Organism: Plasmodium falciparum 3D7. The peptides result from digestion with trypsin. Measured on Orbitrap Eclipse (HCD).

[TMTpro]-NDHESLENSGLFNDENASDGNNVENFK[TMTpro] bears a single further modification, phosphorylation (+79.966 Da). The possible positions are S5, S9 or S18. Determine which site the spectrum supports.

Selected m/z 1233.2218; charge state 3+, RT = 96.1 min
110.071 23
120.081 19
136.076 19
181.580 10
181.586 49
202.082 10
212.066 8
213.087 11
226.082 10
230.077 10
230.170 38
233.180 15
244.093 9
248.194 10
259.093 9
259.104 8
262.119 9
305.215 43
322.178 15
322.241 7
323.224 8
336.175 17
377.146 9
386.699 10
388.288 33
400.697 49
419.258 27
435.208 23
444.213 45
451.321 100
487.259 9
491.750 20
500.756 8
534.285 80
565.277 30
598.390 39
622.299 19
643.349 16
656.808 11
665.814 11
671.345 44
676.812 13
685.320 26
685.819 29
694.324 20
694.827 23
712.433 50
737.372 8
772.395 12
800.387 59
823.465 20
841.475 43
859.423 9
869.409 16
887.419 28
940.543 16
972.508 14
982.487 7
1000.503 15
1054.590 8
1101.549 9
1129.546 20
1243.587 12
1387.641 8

Putting the modification on S18 matches b9++ at 665.814, b10++ at 694.324 and b10+ at 1387.641; putting it on S9 does not. A fit to b5++ at 444.213, b7++ at 565.277 and b5+ at 887.419 is obtained with S18 and not with S5. The position is S18, as in [TMTpro]-NDHESLENSGLFNDENAS[Phospho]DGNNVENFK[TMTpro].

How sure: 85%
Also possible: [TMTpro]-NDHESLENS[Phospho]GLFNDENASDGNNVENFK[TMTpro], probability 10%
Assignments for the first candidate: 451.32 [y1+] | 598.39 [y2+] | 712.43 [y3+] | 841.48 [y4+] | 940.54 [y5+] | 1054.59 [y6+] | 419.26 [b1+] | 534.29 [b2+] | 671.35 [b3+] | 336.18 [b3++] | 800.39 [b4+] | 400.70 [b4++] | 887.42 [b5+] | 444.21 [b5++] | 1000.50 [b6+] | 500.76 [b6++] | 1129.55 [b7+] | 565.28 [b7++] | 1243.59 [b8+] | 622.30 [b8++] | 665.81 [b9++] | 1387.64 [b10+] | 694.32 [b10++] | 823.47 [y4-H2O+] | 869.41 [b5-H2O+] | 435.21 [b5-H2O++] | 982.49 [b6-H2O+] | 491.75 [b6-H2O++] | 656.81 [b9-H2O++] | 685.32 [b10-H2O++] | 643.35 [a3+] | 772.40 [a4+] | 859.42 [a5+] | 972.51 [a6+] | 1101.55 [a7+] | 202.08 [internal NS] | 226.08 [internal EN-H2O] | 230.08 [internal ND] | 244.09 [internal EN] | 259.10 [internal NSG] | 262.12 [internal FN] | 377.15 [internal FND] | 110.07 [imm(H)] | 120.08 [imm(F)] | 305.22 [tag ion] | 685.82 [b10-H2O++ iso1] | 694.83 [b10++ iso1]